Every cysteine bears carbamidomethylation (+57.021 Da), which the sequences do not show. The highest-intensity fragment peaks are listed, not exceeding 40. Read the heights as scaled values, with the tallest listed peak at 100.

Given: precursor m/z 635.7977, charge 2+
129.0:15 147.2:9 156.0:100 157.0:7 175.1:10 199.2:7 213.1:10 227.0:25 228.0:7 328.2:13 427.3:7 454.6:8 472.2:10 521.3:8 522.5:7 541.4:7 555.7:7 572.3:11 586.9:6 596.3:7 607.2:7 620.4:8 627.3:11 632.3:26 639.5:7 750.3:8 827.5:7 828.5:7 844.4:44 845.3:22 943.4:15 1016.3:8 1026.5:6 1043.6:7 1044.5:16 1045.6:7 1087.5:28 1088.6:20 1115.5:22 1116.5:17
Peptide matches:
1) RDSICPDVTAH	0.99
PTMs: only the fixed ones; Calculated mass: 1269.5772 Da; Intensity explained: 67%
What each peak is:
m/z 129.0: a1
m/z 156.0: y1
m/z 227.0: y2
m/z 328.2: y3
m/z 427.3: y4
m/z 472.2: b4
m/z 632.3: b5
m/z 639.5: y6
m/z 827.5: b7-NH3
m/z 844.4: b7
m/z 845.3: b7 isotope
m/z 943.4: b8
m/z 1026.5: b9-H2O
m/z 1044.5: b9
m/z 1045.6: b9 isotope
m/z 1087.5: a10
m/z 1115.5: b10
m/z 1116.5: b10 isotope

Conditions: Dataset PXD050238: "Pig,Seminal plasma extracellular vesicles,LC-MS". Organism(s): Sus scrofa domesticus. Conditions of this sample: strain: Yorkshire; material: seminal plasma extracellular vesicles; extract: ultracentrifugation-isolated vesicles, urea lysis, FASP trypsin digest. Digestion protease: trypsin. Measured on Orbitrap Fusion (HCD). Fragment tolerance: 0.5 m/z.